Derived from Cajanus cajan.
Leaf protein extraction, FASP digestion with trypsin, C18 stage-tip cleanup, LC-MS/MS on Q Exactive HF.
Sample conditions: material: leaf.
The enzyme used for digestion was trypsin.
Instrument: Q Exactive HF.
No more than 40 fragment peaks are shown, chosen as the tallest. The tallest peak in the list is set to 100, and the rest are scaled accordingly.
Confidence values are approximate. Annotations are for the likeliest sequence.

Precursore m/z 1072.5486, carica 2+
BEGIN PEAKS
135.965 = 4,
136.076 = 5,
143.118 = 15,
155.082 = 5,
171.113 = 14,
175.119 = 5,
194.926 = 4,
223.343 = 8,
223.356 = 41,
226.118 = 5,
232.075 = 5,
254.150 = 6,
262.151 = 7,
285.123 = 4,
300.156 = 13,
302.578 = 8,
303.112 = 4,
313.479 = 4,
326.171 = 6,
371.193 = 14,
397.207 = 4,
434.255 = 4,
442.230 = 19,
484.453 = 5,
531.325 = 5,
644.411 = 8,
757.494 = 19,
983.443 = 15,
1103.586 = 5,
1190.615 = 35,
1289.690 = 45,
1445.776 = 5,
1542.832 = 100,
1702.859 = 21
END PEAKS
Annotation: 143.12 -> a2, 155.08 -> int PG, 171.11 -> b2, 175.12 -> y1, 232.08 -> int AC[Carbamidomethyl], 254.15 -> int PGV, 300.16 -> b3, 303.11 -> int AAC[Carbamidomethyl], 371.19 -> b4, 442.23 -> b5, 531.33 -> y5, 644.41 -> y6, 757.49 -> y7, 1103.59 -> y10, 1190.62 -> y11, 1289.69 -> y12, 1445.78 -> y14, 1542.83 -> y15, 1702.86 -> y16
Assignment: AVEAAC[Carbamidomethyl]PGVVSC[Carbamidomethyl]ADILALATR, 99%
Calculated mass: 2143.0766 Da
Precursor error: +2.8 ppm
Share of listed intensity explained: 74%
Protein: Peroxidase (KK1_031987, A0A151RV49)
Location: 113-133
Species: Cajanus cajan
Measured neutral mass: 2143.083 Da
Termini: one end was not made by the enzyme
Order not fixed by the main ion series: A1-V2, G8-V9, C12-D14, A17-T20